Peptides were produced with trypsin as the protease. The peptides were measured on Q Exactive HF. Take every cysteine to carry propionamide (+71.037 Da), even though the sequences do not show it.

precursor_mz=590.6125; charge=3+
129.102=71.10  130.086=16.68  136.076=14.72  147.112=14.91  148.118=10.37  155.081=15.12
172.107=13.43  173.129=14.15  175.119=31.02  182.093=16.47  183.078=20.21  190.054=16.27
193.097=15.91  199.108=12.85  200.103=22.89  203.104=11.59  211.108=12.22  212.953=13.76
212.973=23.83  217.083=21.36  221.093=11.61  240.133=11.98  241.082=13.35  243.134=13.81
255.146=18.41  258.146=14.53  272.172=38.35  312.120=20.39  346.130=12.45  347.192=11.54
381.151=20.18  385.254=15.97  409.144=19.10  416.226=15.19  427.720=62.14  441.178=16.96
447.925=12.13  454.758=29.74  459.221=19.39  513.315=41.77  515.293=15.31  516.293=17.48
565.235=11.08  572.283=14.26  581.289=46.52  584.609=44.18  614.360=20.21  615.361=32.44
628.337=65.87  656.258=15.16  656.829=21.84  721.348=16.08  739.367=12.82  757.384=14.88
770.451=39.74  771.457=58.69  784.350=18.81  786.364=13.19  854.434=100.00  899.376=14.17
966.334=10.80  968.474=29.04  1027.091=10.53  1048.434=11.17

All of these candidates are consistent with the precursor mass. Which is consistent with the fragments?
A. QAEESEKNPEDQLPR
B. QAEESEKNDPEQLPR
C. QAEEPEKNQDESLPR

Choose A, QAEESEKNPEDQLPR.

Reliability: 0.99
Peak identities: y(1) = 175.119, y(2) = 272.172, y(3) = 385.254, y(4) = 513.315, y(5) = 628.337, y(6) = 757.384, y(7) = 854.434, y(7)²⁺ = 427.720, y(8) = 968.474, y(11)²⁺ = 656.829, y(12)²⁺ = 721.348, b(2) = 200.103, y(2)-NH3 = 255.146, y(6)-H2O = 739.367, b(2)-H2O = 182.093, b(2)-NH3 = 183.078, b(3)-NH3 = 312.120, b(6)-H2O = 656.258, b(7)-H2O = 784.350, b(8)-NH3 = 899.376, a(2) = 172.107, p-H2O³⁺ = 584.609, internal ES = 217.083, internal EK-H2O = 240.133, internal EK = 258.146, internal SEKN = 459.221